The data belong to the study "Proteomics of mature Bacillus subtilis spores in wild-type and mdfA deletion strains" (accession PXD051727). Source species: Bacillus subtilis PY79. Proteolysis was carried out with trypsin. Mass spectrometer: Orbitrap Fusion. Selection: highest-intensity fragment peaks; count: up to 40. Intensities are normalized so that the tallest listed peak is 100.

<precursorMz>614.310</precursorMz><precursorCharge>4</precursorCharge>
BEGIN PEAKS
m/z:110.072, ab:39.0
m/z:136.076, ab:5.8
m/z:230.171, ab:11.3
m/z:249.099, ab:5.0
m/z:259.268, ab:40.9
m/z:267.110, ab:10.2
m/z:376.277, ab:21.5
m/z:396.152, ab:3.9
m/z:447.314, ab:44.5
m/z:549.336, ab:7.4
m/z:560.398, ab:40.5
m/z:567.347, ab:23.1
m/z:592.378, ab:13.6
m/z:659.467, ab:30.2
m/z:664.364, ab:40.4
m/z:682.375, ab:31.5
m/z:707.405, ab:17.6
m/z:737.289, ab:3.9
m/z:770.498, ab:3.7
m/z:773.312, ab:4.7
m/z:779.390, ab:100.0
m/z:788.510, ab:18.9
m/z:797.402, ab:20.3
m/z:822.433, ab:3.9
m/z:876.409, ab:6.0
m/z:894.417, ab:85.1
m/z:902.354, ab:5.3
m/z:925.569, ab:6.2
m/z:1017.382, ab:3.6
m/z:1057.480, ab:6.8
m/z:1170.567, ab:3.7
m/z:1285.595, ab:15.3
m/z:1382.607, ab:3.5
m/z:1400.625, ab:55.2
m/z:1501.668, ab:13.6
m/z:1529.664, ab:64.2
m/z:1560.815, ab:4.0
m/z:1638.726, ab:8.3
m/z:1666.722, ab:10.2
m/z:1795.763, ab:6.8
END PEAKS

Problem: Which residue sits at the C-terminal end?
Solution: Lysine, K.

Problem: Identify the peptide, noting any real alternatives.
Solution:
#1 [TMT6plex]-YRDN[Deamidated]N[Deamidated]YLDDEHEVIAK[TMT6plex] (confident)

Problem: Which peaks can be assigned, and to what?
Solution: 376.277 [y1]; 447.314 [y2]; 560.398 [y3]; 659.467 [y4]; 788.510 [y5]; 925.569 [y6]; 1560.815 [y11]; 549.336 [b2]; 664.364 [b3]; 779.390 [b4]; 894.417 [b5]; 1057.480 [b6]; 1170.567 [b7]; 1285.595 [b8]; 1400.625 [b9]; 1529.664 [b10]; 1666.722 [b11]; 1795.763 [b12]; 770.498 [y5-H2O]; 876.409 [b5-H2O]; 1382.607 [b9-H2O]; 1501.668 [a10]; 1638.726 [a11]; 249.099 [int(EH-H2O)]; 267.110 [int(EH)]; 396.152 [int(EHE)]; 110.072 [imm. H]; 136.076 [imm. Y]; 230.171 [tag ion]

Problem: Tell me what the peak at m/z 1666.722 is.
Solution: The identity of the m/z 1666.722 peak is b11: the first 11 residues (YRDNNYLDDEH), charge 1+.